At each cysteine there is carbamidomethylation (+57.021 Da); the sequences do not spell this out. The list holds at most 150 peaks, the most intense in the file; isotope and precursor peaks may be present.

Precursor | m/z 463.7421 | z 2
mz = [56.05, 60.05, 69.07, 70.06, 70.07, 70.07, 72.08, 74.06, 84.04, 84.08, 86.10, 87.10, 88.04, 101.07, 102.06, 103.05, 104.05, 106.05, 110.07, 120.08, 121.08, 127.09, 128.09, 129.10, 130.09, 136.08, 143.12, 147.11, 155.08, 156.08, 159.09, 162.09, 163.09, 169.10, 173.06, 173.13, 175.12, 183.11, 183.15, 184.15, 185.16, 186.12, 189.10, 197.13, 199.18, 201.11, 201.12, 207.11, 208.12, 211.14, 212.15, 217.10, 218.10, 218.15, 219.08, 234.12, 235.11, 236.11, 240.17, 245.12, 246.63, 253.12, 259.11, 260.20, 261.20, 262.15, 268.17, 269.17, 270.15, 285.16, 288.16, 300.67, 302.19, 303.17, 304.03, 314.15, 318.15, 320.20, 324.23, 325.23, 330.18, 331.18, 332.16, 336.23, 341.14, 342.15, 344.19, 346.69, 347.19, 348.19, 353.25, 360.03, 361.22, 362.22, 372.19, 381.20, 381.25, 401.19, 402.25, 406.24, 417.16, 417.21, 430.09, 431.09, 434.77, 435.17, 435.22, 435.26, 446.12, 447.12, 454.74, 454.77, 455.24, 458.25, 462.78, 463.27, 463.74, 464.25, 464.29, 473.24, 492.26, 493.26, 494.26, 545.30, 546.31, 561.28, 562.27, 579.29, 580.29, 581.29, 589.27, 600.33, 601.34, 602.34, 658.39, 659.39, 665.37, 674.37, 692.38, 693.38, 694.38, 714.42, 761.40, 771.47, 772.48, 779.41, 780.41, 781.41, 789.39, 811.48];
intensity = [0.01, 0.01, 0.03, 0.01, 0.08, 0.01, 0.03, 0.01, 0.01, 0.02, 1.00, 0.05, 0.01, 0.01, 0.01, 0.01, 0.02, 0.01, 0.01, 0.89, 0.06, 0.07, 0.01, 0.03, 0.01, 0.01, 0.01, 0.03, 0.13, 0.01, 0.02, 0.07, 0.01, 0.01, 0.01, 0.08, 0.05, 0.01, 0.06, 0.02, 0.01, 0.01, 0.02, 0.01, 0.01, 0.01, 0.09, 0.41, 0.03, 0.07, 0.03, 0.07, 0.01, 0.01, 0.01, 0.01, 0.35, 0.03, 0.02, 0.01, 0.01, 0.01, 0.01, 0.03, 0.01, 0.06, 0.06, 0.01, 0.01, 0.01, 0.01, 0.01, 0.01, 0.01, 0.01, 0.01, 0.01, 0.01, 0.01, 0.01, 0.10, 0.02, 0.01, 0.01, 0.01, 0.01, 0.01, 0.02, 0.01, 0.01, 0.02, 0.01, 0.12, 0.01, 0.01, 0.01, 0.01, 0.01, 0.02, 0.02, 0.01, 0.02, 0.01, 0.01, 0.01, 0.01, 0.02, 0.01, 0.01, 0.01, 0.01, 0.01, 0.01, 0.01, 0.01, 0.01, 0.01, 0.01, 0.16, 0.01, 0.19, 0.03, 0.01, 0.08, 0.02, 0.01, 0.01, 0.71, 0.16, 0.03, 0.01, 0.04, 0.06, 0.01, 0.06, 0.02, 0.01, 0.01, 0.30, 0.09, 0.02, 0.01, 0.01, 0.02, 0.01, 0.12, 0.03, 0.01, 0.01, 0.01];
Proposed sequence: FSISMVSR
Certainty: very strong
Alternatives: n/a
Molecular formula: C40H67N11O12S
Intensity explained: 76%
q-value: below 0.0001
Protein: Aminopeptidase 2 (CNAG_04009, J9VLP9)
Taxon: Cryptococcus neoformans
Residues the ladder does not order: none
Peak assignments: 60.05 is immonium S, 72.08 is immonium V, 86.10 is immonium L/I, 87.10 is immonium L/I isotope, 104.05 is immonium M, 120.08 is immonium F, 121.08 is immonium F isotope, 173.13 is internal-SI-CO, 175.12 is y1, 183.11 is internal-SI-H2O, 201.12 is internal-SI, 207.11 is a2, 208.12 is a2 isotope, 217.10 is b2-H2O, 218.10 is b2-H2O isotope, 219.08 is internal-SM, 235.11 is b2, 236.11 is b2 isotope, 245.12 is y2-NH3, 246.63 is y4++, 262.15 is y2, 270.15 is internal-SIS-H2O, 288.16 is internal-SIS, 314.15 is internal-ISM-H2O, 318.15 is internal-SMV, 320.20 is a3, 330.18 is b3-H2O, 331.18 is b3-H2O isotope, 332.16 is internal-ISM, 344.19 is y3-NH3, 346.69 is y6++, 347.19 is y6++ isotope, 348.19 is b3, 361.22 is y3, 362.22 is y3 isotope, 381.20 is y7-H2O++, 417.21 is b4-H2O, 435.22 is b4, 454.74 is p-H2O++, 455.24 is p-H2O++ isotope, 463.74 is p++, 492.26 is y4, 493.26 is y4 isotope, 561.28 is y5-H2O, 562.27 is y5-NH3, 579.29 is y5, 580.29 is y5 isotope, 581.29 is y5 2nd isotope, 674.37 is y6-H2O, 692.38 is y6, 693.38 is y6 isotope, 694.38 is y6 2nd isotope, 761.40 is y7-H2O, 779.41 is y7, 780.41 is y7 isotope, 781.41 is y7 2nd isotope

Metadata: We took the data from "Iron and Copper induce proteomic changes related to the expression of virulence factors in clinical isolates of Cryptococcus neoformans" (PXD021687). Source species: Cryptococcus neoformans VNI. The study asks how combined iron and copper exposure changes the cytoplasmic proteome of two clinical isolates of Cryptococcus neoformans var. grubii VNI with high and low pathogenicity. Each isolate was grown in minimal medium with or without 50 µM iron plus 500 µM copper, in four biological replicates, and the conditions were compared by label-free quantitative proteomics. Conditions of this sample: strain: clinical isolate 2807 (VNI); material: cytoplasmic protein extract of yeast cells; medium: minimal medium. The protease used was trypsin. Spectra from Q Exactive HF.